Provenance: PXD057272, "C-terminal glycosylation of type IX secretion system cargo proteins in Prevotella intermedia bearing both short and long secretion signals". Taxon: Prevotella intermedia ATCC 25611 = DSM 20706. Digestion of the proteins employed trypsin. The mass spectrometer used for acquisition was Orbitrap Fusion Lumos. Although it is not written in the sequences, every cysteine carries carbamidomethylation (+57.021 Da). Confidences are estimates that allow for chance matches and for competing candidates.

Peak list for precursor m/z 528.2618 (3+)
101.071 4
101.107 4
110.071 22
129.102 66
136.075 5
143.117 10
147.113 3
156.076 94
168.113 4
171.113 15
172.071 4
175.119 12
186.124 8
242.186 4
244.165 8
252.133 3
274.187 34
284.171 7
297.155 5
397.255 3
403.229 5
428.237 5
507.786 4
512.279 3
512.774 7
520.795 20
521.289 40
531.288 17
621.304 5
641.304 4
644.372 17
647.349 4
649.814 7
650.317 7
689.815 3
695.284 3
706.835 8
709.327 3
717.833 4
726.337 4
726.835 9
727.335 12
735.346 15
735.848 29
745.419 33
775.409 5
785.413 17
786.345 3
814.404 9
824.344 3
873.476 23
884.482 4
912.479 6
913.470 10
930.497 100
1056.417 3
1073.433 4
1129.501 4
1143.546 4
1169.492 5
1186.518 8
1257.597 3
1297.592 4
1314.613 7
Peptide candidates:
1. LGNGSQNHQSYLKH | 0.99
Formula: C67H103N23O22
Calculated monoisotopic mass: 1581.7648 Da
Precursor error: -0.8 ppm
Cleavages seen: 9 of 13
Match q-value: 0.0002
Neutral mass: 1581.764 Da
Termini: one end was not made by the enzyme
Order not fixed by the main ion series: S5-H8, S10-Y11
Explained peaks: y1 at 156.08; Imm-H at 110.07; y13^2 at 735.35; b2 at 171.11; y13-17^2+i at 727.34; a2 at 143.12; y13-17^2 at 726.84; y12^2 at 706.84; b11 at 1186.52; y11^2+i at 650.32; y11^2 at 649.81; y2 at 284.17; Imm-Y at 136.08; y10^2 at 621.30; y6 at 775.41; b11-17 at 1169.49; y5 at 647.35; Imm-K at 101.11; y13-18^2 at 726.34; b12-18^2 at 641.30; Imm-Q at 101.07; y3 at 397.26